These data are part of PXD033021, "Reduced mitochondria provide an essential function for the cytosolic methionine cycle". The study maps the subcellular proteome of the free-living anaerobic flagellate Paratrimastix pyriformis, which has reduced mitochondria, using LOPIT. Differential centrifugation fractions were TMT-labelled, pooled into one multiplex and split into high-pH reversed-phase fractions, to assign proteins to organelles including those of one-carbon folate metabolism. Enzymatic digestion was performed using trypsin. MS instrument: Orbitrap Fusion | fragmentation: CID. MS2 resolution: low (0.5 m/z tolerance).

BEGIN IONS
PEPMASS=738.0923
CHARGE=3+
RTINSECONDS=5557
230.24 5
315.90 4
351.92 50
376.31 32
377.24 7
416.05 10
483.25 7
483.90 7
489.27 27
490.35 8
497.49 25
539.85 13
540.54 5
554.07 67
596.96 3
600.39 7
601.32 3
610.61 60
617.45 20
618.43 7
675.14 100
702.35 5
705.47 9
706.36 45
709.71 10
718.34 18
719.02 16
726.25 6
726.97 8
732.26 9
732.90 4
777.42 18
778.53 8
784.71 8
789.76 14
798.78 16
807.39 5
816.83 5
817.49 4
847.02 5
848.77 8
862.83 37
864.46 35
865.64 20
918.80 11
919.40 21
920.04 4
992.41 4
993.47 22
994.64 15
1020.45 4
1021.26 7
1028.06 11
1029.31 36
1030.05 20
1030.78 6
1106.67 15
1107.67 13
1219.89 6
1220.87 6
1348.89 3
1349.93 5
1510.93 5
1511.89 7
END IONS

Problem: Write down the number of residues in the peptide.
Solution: The peptide has 12 residues.

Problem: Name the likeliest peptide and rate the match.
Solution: [TMT6plex]-K[TMT6plex]DQYLLESC[Carbamidomethyl]QLK[TMT6plex] (confidence 99%)

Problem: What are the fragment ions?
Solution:
351.92 b2^2
376.31 y1
377.24 y1 iso1
416.05 b3^2
489.27 y2
490.35 y2 iso1
497.49 y6^2 or b4^2
554.07 y7^2 or b5^2
600.39 y3-17
601.32 y3-17 iso1
610.61 y8^2 or b6^2
617.45 y3
618.43 y3 iso1
675.14 b7^2
702.35 b2
718.34 b8^2
732.26 precursor-18^3
777.42 y4
778.53 y4 iso1
789.76 b9-18^2 or b9-17^2
798.78 b9^2
862.83 b10^2
864.46 y5
865.64 y5 iso1
919.40 b11^2
993.47 y6 or b4
1106.67 b5 or y7
1348.89 b7
1510.93 y10